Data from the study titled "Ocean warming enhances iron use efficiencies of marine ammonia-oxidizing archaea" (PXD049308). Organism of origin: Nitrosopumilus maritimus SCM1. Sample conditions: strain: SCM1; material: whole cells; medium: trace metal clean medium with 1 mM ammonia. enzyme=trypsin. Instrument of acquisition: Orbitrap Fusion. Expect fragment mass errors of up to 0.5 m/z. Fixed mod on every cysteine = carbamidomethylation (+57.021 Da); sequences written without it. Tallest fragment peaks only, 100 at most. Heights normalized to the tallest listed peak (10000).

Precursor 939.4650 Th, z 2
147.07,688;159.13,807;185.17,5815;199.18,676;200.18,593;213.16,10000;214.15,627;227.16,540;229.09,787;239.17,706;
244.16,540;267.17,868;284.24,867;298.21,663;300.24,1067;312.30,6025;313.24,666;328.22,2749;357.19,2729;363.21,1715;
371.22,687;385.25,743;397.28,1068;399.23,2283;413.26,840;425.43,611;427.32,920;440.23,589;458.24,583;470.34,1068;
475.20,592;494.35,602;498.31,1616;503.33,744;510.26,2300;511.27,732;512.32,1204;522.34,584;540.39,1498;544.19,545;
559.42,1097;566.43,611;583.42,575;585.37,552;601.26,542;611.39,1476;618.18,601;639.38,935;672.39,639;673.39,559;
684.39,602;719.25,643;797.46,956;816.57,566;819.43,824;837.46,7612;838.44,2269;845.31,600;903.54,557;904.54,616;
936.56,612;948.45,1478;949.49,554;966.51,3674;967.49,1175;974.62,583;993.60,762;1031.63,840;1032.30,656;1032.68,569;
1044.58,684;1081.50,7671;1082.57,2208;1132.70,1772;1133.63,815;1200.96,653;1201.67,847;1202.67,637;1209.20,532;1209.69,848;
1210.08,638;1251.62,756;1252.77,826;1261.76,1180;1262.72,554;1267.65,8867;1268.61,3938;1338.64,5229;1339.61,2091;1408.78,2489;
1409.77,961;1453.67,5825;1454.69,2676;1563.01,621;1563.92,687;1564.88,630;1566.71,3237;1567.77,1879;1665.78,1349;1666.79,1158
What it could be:
- IVVLDAWDEPTEFSEK | 0.99
Modified residues: none
Theoretical neutral mass: 1876.9095 Da
Intensity explained: 65%
Protein match: Histidine kinase (Nmar_0920, A9A2A5)
Protein positions: 209-224
Taxon: Nitrosopumilus maritimus
Assignments:
y1	147.07
W immonium	159.13
a2	185.17
b2	213.16
a3	284.24
b3	312.30
y3	363.21
a4	397.28
b4	425.43
y4	510.26
y4 13C	511.27
a5	512.32
b5-18	522.34
b5	540.39
a6	583.42
b6	611.39
y5	639.38
b7	797.46
y7-18	819.43
y7	837.46
y7 13C	838.44
y8-18	948.45
y8	966.51
y8 13C	967.49
y9	1081.50
y9 13C	1082.57
y10	1267.65
y10 13C	1268.61
y11	1338.64
y11 13C	1339.61
y12	1453.67
y12 13C	1454.69
y13	1566.71
y13 13C	1567.77
y14	1665.78
y14 13C	1666.79